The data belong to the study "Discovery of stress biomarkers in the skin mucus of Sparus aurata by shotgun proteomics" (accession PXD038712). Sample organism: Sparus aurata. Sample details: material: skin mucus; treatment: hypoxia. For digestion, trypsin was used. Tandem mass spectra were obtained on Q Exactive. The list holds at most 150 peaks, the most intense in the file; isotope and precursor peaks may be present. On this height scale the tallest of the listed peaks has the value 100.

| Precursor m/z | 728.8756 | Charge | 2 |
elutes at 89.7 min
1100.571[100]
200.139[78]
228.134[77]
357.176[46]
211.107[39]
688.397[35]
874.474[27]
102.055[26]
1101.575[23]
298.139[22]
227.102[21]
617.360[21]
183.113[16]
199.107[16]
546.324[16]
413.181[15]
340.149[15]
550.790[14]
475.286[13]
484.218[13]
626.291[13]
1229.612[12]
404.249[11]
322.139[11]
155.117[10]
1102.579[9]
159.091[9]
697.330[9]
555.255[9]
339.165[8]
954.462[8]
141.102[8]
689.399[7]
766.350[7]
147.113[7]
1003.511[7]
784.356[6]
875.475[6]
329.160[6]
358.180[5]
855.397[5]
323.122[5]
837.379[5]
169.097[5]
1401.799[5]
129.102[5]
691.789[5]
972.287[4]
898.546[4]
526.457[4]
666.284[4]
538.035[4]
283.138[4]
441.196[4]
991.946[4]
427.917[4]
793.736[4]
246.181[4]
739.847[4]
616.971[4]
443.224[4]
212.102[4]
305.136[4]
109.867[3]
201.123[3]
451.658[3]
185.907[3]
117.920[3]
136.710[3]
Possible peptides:
- NLEPEWAAAASAVK [99%]
Mods: none
Precursor error: +0.6 ppm
Explained intensity: 78%
Bonds covered: 11 of 13
Protein's organism: Sparus aurata
Observed mass: 1455.737 Da
Fragment matches: 102.06 (immonium E) | 129.10 (y1-H2O) | 147.11 (y1) | 159.09 (immonium W) | 199.11 (int EP-CO) | 200.14 (a2) | 211.11 (b2-NH3) | 227.10 (int EP) | 228.13 (b2) | 246.18 (y2) | 329.16 (int WAA) | 339.17 (b3-H2O) | 340.15 (b3-NH3) | 357.18 (b3) | 358.18 (b3 isotope) | 404.25 (y4) | 413.18 (int PEW) | 475.29 (y5) | 484.22 (int PEWA) | 546.32 (y6) | 550.79 (y11 2+) | 555.26 (int PEWAA) | 617.36 (y7) | 626.29 (int PEWAAA) | 688.40 (y8) | 689.40 (y8 isotope) | 874.47 (y9) | 875.48 (y9 isotope) | 1003.51 (y10) | 1100.57 (y11) | 1101.58 (y11 isotope) | 1102.58 (y11 2nd isotope) | 1229.61 (y12)